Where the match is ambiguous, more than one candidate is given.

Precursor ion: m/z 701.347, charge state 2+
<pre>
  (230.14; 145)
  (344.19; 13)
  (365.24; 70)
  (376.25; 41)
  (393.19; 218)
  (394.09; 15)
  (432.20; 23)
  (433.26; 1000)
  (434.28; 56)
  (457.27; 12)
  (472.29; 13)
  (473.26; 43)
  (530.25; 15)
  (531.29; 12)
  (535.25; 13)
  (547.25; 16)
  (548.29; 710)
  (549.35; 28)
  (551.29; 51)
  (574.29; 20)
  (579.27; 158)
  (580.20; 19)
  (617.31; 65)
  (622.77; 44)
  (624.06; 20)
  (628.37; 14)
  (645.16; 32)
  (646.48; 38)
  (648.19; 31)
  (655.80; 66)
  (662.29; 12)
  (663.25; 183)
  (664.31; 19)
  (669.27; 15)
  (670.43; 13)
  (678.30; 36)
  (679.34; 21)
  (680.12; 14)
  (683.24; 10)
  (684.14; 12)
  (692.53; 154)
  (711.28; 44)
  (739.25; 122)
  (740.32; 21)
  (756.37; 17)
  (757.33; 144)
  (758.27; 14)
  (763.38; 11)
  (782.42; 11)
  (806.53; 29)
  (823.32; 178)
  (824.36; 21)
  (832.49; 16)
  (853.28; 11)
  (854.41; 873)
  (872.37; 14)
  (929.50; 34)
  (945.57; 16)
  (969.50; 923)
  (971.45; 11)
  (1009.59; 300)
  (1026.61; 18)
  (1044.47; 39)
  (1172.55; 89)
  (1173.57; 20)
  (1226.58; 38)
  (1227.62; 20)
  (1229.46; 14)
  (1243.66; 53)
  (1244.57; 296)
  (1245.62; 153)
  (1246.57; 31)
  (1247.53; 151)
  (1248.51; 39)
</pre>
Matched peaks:
376.25,y1
433.26,y2
548.29,y3
663.25,y4
823.32,y5
1009.59,y6
393.19,b1
579.27,b2
739.25,b3
854.41,b4
969.50,b5
365.24,a1
551.29,a2
711.28,a3
692.53,p-H2O^2+
394.09,b1 M+1
434.28,y2 M+1
549.35,y3 M+1
580.20,b2 M+1
664.31,y4 M+1
740.32,b3 M+1
824.36,y5 M+1
Call: (+229.16)-YWC(+57.02)N(+0.98)DGK(+229.16)
Certainty: very strong
Mods: a TMT 6/10/11-plex tag on the N-terminus, carbamidomethylation on C3, deamidation on N4 and a TMT 6/10/11-plex tag on K7
Calculated monoisotopic mass: 1400.6800 Da
Cleavages seen: 6 of 6
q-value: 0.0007
Protein match: Lysozyme C (LYZ, P61626)
Location: 81-87
Organism: Homo sapiens
Stretches of unproven order: none

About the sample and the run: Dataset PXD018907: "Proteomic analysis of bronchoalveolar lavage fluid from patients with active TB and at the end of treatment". The biological material was derived from Homo sapiens. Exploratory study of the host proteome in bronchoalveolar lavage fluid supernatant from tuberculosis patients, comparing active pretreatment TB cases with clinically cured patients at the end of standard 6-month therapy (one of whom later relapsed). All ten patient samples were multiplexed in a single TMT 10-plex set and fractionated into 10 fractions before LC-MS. Recorded for this sample: material: bronchoalveolar lavage fluid supernatant; mixed groups: active TB pretreatment and end of treatment in one TMT set; extract: albumin and IgG depleted, C18 StageTip fractionated peptides; fraction: fraction 3. Digestion protease: trypsin. These are CID spectra acquired on Orbitrap Fusion Lumos. Expect fragment mass errors of up to 0.5 m/z.